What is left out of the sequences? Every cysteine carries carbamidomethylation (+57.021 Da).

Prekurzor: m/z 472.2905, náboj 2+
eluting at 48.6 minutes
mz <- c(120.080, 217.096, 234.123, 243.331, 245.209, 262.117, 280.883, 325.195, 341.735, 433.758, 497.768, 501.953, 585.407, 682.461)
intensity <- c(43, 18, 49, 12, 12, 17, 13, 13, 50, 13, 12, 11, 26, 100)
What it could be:
1) NFPIAIIR | 90%
Mods: none
Elemental formula: C45H74N12O10
Calculated monoisotopic mass: 942.5651 Da
Error: +1.4 ppm
Matched intensity: 73%
Backbone bonds with an ion: 2 of 7
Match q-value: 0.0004
Source protein: DNA-directed RNA polymerase I subunit RPA2 homolog (rpoa-2, Q27493)
Order not fixed by the main ion series: N1-F2, I4-R8
Marked peaks: 682.461 is y6, 341.735 is y6^2, 234.123 is a2, 120.080 is imm F, 585.407 is y5, 262.117 is b2

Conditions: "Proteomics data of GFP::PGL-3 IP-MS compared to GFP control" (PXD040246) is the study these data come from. The analysed material came from Caenorhabditis elegans. Recorded for this sample: material: embryos; treatment: heat stress (26 °C); extract: GFP-Trap immunoprecipitation. Digestion: trypsin. How were the spectra acquired? On Orbitrap Exploris 480, using HCD.